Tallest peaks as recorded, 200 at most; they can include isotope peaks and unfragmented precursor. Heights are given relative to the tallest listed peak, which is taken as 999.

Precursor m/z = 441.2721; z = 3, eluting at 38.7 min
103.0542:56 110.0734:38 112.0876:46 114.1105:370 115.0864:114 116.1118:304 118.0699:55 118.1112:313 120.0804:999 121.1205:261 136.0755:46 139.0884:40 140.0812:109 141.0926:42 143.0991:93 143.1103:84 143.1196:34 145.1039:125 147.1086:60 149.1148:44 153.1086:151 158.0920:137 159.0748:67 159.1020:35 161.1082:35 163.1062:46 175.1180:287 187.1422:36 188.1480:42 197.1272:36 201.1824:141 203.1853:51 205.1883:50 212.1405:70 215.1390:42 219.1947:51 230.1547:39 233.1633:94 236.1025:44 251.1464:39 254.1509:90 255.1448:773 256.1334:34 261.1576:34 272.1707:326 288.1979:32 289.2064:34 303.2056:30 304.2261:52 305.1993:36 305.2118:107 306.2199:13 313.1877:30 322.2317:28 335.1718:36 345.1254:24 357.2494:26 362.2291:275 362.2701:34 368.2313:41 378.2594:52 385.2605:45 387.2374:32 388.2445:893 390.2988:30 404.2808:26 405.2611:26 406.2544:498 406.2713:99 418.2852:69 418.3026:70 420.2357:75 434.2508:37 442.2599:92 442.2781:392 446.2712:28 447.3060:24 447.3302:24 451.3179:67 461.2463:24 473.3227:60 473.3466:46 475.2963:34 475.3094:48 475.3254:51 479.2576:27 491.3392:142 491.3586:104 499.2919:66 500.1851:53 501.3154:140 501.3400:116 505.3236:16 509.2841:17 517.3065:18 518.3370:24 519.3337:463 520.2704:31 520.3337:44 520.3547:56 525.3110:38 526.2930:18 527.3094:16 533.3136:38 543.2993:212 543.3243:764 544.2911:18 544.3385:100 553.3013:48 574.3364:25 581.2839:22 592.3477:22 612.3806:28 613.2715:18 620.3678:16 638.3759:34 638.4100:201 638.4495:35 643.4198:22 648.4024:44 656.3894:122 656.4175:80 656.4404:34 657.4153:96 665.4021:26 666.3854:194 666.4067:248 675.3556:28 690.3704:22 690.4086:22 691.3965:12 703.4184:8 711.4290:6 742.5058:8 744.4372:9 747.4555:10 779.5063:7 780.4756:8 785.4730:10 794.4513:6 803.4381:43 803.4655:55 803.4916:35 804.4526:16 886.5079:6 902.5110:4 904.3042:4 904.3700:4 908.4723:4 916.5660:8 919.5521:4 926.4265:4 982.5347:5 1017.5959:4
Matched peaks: {"175.1180": "y1 +R", "272.1707": "y2 +P", "385.2605": "y3 +L", "543.3243": "y5 +TG", "656.4175": "y6 +I", "803.4655": "y7 +F", "916.5660": "y8 +L", "406.2544": "b1 +[+304.2054]-T", "519.3337": "b2 +L", "666.4067": "b3 +F", "779.5063": "b4 +I", "158.0920": "y1-17", "255.1448": "y2-17", "368.2313": "y3-17", "525.3110": "y5-18", "526.2930": "y5-17", "785.4730": "y7-18", "501.3400": "b2-18", "648.4024": "b3-18", "919.5521": "b6-18", "378.2594": "a1", "491.3586": "a2", "638.4100": "a3", "112.0876": "immonium R-17", "305.2118": "cleaved tag", "114.1105": "reporter", "116.1118": "reporter", "118.1112": "reporter", "121.1205": "reporter", "520.3337": "b2 M+1"}
Possible peptides:
  [+304.2054]-TLFITGLPR (high, 99%)
Formula: C55[13C]7H104N15[15N]O15
Calculated mass: 1320.8072 Da
Error: -9.6 ppm
Intensity explained: 42%
Protein match: Transmembrane protein 63A (TMEM63A, A0ABI7WR81)
Protein's organism: Felis catus
Neutral mass: 1320.794 Da

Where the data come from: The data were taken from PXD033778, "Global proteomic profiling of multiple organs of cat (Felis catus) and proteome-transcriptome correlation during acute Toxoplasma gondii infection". organism=Felis catus. The sample: time: 7 days post-infection. The digesting enzyme was trypsin. Source instrument: TripleTOF 5600.